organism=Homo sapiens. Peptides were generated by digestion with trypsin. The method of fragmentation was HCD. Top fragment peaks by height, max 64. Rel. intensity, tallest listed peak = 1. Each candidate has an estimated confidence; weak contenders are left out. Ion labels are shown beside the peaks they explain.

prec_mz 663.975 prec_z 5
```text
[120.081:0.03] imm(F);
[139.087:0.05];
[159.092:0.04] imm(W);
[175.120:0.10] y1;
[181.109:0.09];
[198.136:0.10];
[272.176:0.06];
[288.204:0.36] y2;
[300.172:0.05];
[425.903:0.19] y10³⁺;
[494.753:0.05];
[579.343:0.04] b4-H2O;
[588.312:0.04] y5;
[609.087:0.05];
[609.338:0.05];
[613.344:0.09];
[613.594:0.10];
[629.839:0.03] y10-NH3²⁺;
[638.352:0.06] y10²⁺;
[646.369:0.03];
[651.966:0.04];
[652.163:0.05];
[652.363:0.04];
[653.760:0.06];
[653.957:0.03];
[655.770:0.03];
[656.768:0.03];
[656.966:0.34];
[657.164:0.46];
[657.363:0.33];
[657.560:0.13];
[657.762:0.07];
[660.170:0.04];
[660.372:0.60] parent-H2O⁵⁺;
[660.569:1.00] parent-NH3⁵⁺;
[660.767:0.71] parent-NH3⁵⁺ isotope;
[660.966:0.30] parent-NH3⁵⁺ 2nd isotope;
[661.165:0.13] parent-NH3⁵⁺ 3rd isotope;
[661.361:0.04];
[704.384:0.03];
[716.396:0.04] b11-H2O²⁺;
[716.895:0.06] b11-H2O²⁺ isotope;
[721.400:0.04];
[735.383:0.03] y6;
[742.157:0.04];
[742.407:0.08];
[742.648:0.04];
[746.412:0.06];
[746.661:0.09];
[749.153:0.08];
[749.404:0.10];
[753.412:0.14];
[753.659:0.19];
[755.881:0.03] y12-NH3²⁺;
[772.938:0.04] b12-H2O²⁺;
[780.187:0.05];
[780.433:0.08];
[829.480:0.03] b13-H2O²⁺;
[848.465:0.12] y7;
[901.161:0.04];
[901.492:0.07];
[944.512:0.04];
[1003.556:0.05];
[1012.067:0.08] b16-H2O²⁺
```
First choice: [Acetyl]-RWLVPGWRLGWILIHDRRDIFGNEIR
Assignment confidence: 0.60